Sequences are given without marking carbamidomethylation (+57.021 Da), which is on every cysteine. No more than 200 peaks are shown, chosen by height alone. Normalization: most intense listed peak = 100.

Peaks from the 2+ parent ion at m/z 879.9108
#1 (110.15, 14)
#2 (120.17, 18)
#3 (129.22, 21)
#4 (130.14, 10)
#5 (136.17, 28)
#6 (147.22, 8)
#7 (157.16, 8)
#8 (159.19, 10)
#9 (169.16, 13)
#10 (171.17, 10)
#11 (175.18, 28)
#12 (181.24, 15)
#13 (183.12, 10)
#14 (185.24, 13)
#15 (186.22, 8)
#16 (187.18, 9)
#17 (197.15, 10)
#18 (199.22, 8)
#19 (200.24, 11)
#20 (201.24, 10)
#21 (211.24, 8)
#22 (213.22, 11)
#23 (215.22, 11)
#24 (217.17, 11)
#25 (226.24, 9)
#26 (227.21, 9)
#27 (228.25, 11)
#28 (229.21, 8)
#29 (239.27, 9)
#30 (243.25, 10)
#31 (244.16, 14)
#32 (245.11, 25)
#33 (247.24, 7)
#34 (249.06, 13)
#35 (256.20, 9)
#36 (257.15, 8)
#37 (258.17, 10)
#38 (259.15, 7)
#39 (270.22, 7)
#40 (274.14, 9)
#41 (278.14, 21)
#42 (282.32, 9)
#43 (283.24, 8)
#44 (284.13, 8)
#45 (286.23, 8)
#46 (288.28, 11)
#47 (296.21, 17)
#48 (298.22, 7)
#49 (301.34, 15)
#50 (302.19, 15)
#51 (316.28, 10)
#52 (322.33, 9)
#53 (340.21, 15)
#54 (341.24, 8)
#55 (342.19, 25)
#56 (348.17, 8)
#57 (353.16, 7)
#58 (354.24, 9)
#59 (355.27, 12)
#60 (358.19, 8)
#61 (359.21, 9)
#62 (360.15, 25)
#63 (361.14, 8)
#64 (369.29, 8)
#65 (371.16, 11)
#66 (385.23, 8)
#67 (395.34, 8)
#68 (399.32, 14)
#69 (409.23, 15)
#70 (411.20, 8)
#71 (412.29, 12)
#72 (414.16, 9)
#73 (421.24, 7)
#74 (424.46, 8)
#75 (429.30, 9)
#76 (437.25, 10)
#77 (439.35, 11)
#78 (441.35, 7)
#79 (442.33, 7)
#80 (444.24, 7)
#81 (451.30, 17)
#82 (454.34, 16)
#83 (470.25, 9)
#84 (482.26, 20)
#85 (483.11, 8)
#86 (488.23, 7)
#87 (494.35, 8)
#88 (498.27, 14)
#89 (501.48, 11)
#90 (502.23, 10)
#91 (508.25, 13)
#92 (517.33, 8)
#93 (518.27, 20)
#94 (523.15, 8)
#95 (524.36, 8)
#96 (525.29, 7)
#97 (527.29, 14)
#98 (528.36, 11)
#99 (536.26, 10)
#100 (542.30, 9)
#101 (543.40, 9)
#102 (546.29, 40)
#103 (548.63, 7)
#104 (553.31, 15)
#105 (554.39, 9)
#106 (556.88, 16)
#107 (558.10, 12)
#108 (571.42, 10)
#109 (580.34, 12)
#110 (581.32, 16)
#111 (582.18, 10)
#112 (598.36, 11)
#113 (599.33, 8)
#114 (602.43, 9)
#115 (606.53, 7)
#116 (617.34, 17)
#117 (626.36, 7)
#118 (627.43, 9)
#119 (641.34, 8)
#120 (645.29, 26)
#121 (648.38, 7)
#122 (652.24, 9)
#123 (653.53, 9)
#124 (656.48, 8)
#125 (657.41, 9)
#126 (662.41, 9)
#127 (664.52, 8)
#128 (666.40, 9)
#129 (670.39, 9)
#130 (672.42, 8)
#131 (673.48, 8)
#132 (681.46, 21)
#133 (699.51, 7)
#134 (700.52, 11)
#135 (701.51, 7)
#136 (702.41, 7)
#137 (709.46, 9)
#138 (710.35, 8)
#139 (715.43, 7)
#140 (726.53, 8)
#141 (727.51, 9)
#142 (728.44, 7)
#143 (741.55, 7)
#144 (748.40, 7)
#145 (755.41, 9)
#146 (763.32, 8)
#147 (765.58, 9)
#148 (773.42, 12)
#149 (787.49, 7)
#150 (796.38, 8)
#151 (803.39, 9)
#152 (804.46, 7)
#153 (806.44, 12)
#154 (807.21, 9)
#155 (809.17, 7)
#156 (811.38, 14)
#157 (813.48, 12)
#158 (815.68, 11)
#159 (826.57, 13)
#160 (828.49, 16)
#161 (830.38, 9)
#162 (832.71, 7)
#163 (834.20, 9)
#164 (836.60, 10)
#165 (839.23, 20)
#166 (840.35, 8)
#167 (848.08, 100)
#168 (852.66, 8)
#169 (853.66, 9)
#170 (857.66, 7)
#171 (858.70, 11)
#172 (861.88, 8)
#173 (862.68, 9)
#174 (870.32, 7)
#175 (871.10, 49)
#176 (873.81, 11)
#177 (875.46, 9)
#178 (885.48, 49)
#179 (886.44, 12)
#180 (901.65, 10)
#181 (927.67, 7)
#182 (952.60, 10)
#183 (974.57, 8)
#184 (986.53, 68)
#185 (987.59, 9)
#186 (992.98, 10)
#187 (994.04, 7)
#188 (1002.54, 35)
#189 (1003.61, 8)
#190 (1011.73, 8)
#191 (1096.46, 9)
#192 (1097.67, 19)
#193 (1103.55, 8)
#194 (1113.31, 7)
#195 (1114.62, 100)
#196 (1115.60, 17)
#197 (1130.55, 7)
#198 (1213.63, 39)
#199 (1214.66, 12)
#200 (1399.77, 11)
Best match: M[Oxidation]PDWVQTGFTEYLR (prob. 99%)
Modifications: oxidation on M1
Molecular formula: C80H115N19O24S
Calculated mass: 1757.8083 Da
Precursor error: -0.7 ppm
Share of listed intensity explained: 30%
Cleavages seen: 12 of 13
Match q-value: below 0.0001
Observed mass: 1757.807 Da
Fragment annotation:
175.18: y1
288.28: y2
451.30: y3
580.34: y4
681.46: y5
828.49: y6
885.48: y7
986.53: y8
1114.62: y9
1213.63: y10
1399.77: y11
245.11: b2
360.15: b3
546.29: b4
645.29: b5
773.42: b6
157.16: y1-H2O
270.22: y2-H2O
811.38: y6-NH3
342.19: b3-H2O
755.41: b6-H2O
217.17: a2
518.27: a4
617.34: a5
871.10: parent-H2O(2+)
136.17: Imm-Y
159.19: Imm-W
361.14: b3 13C
886.44: y7 13C
987.59: y8 13C
1115.60: y9 13C
1214.66: y10 13C

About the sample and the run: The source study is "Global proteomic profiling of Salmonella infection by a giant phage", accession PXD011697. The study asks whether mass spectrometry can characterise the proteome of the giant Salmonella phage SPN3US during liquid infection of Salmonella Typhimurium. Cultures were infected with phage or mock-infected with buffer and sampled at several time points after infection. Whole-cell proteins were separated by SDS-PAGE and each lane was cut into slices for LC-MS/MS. The sample: organism: Salmonella enterica serovar Typhimurium; material: cells; medium: M9CA medium with glucose. Proteolysis was carried out with trypsin. The instrument in this experiment was Orbitrap Fusion Lumos. Fragment masses are of low resolution, good to about 0.5 m/z.